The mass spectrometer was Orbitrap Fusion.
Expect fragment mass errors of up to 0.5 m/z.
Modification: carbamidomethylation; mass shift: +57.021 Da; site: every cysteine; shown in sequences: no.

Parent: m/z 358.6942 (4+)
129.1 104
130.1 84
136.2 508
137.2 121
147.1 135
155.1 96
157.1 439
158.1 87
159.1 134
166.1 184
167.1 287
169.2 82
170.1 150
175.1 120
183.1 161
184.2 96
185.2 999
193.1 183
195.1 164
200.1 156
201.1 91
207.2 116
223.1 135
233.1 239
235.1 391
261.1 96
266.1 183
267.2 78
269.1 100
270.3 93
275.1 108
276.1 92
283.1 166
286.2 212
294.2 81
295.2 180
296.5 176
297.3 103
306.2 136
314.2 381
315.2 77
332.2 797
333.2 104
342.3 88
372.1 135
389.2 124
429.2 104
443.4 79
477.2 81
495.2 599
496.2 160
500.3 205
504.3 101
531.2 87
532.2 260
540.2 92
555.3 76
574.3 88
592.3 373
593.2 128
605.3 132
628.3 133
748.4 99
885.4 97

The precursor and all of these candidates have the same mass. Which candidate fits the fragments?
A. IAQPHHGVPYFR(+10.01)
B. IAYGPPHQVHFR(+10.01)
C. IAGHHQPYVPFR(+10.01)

Answer: A, IAQPHHGVPYFR(+10.01). The b and y ion matches total 9 for A, 5 for B and 3 for C.

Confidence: firm, 99%
Peak identities: 136.2 Imm-Y | 157.1 a2 | 167.1 b2-H2O or y1-H2O | 185.2 y1 or b2 | 295.2 b3-H2O | 314.2 y2-H2O | 332.2 y2 | 443.4 y7++ | 477.2 y3-H2O | 495.2 y3 | 496.2 y3 iso1 | 574.3 y4-H2O | 592.3 y4 | 593.2 y4 iso1 | 748.4 y6 | 885.4 y7